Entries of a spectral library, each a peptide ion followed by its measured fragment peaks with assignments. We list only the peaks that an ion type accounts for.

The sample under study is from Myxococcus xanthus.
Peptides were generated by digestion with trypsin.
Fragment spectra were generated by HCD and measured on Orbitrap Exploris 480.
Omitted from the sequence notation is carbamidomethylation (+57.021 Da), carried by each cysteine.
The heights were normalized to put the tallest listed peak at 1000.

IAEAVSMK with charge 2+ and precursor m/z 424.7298
272.125 <89> <int. AEA> / 278.153 <153> <y2> / 365.185 <299> <y3> /
464.253 <122> <y4> / 535.289 <272> <y5> / 646.326 <150> <y6-18> /
664.335 <670> <y6> / 735.371 <1000> <y7>
Probability correct: 0.99